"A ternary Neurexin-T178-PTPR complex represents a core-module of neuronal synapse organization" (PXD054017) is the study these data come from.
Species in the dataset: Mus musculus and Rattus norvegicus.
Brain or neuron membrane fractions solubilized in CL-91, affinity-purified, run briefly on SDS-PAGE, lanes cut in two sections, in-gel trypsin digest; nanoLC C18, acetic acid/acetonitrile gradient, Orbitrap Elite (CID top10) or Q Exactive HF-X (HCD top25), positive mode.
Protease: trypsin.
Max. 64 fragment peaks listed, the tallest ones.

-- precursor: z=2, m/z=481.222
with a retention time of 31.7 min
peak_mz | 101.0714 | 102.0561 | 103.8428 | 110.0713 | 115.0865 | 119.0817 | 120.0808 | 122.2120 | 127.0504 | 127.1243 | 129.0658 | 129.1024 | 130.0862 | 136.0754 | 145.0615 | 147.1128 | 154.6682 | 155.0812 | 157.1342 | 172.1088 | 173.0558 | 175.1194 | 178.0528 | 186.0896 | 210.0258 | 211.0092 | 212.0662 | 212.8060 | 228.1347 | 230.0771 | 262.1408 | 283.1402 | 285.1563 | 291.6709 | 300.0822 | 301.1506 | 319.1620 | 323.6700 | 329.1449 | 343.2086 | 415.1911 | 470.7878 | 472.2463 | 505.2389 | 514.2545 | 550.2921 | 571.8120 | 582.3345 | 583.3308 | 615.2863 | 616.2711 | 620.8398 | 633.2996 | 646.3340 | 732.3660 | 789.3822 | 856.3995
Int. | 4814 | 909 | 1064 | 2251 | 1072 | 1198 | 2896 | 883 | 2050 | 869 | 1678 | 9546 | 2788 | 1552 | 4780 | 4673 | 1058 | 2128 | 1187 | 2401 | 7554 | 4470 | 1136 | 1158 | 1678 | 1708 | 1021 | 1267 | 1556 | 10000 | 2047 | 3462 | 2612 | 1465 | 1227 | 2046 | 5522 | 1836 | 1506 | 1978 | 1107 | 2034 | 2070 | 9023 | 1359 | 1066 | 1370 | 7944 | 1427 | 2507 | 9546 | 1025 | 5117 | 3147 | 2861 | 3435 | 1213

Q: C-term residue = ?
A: K (lysine).

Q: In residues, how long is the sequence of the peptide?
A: A total of 9 residues.

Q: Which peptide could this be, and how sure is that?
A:
* DGGVQWGDK (99%)

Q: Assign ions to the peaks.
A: Q immonium (101.0714); y(1)-H2O (129.1024); y(1)-NH3 (130.0862); a(2) (145.0615); y(1) (147.1128); b(2) (173.0558); b(3)-H2O (212.0662); int VQ (228.1347); b(3) (230.0771); y(2) (262.1408); int GVQ (285.1563); y(3)-H2O (301.1506); y(3) (319.1620); b(4) (329.1449); y(8)-NH3 2+ (415.1911); y(4) (505.2389); y(5)-H2O (615.2863); y(5)-NH3 (616.2711); y(5) (633.2996); y(6) (732.3660); y(7) (789.3822)

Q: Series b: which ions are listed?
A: b2, b3 and b4.

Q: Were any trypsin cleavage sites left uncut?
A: Zero missed sites.

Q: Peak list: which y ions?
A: y1, y2, y3, y4, y5, y6 and y7.